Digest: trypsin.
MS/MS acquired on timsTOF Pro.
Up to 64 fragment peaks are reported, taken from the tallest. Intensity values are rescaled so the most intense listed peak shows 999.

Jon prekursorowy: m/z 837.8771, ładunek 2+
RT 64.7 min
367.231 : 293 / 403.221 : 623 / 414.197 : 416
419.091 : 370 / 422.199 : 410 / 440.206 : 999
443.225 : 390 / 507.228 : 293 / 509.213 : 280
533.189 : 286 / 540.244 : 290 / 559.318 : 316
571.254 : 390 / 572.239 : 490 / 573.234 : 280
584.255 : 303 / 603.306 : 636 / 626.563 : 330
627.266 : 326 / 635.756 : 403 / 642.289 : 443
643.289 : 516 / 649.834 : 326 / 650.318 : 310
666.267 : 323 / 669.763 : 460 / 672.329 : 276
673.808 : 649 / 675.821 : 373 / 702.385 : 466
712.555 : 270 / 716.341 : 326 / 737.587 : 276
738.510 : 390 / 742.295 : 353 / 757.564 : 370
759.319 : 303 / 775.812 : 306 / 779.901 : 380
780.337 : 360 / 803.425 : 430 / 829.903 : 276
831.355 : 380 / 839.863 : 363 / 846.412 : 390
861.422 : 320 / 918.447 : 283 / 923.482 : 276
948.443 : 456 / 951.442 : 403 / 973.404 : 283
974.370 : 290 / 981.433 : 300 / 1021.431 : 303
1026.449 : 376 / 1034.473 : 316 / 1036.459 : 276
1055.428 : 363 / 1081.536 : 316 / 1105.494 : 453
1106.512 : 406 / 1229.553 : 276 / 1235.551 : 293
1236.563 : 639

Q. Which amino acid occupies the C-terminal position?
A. That is arginine (R).

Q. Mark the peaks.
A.
- 603.31: y_5
- 702.39: y_6 +V
- 803.43: y_7 +T
- 918.45: y_8 +D
- 1235.55: y_11 +MAD
- 440.21: b_4
- 571.25: b_5 +M
- 642.29: b_6 +A
- 973.40: b_9 +DDT
- 673.81: y_12-NH3^2
- 422.20: b_4-H2O
- 1055.43: b_10-NH3

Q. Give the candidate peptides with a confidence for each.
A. (-17.03)-QISQMADDTVAELDR
Estimated confidence: 99%

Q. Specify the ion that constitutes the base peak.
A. m/z 440.206, ion b_4, the first 4 residues (QISQ), charge 1+.

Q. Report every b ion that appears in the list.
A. b4, b5, b6 and b9.

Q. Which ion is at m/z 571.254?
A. The ion at m/z 571.254 is b_5, corresponding to the first 5 residues (QISQM), charge 1+.